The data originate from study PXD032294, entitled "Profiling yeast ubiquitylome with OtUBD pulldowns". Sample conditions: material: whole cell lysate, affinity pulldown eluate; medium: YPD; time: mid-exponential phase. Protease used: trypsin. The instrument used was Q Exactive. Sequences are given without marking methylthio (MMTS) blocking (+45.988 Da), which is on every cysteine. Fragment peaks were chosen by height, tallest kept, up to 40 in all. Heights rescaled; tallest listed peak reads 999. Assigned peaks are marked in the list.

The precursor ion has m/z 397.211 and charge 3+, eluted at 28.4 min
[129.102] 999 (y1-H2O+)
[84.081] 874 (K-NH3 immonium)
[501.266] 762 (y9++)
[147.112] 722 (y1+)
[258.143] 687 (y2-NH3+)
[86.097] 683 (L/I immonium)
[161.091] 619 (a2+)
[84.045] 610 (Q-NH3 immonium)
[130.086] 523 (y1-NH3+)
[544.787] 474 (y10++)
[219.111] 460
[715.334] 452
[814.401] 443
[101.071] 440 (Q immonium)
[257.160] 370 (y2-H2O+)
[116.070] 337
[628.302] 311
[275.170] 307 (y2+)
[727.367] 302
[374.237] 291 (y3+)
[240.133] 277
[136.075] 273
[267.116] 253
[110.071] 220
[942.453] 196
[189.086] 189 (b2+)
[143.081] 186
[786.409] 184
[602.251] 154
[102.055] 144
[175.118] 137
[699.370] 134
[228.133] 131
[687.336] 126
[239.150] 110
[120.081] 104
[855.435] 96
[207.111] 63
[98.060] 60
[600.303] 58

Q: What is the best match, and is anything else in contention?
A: TSGDRDAIVQK, firm, 99%

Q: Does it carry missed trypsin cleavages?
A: Yes; the enzyme missed 1, after R5.

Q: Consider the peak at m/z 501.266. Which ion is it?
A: The peak at m/z 501.266 belongs to y9++, i.e. the last 9 residues (GDRDAIVQK), charge 2+.